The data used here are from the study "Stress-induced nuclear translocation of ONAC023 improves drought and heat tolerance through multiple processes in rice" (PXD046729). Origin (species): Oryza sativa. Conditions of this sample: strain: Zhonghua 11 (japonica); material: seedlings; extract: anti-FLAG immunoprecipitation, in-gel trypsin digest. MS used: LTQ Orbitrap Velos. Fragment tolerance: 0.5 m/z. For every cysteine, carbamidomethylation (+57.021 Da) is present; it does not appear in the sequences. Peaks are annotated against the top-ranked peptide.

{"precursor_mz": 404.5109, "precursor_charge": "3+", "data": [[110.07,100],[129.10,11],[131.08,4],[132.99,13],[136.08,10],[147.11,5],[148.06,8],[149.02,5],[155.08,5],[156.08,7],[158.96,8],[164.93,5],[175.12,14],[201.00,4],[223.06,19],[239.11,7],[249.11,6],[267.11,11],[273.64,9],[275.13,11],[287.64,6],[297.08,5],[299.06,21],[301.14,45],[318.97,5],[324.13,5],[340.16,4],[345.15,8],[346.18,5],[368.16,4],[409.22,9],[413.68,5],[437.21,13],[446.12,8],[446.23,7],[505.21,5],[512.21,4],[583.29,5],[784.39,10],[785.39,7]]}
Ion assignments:
ion	m/z
y1 +R	175.12
y3^2 +Y[Phospho]R	287.64
y4^2 +D	345.15
y5^2 +K	409.22
b2 +EH	267.11
b2-H2O	249.11
b4-H2O	505.21
a2	239.11
imm(H)	110.07
Best candidate: EHQKDY[Phospho]RR
P(correct): 99%
PTMs: phosphorylation on Y6
Elemental formula: C47H75N18O18P
Precursor error: -11.2 ppm
Backbone bonds with an ion: 5 of 7
Order not fixed by the main ion series: E1-H2, Y6-R7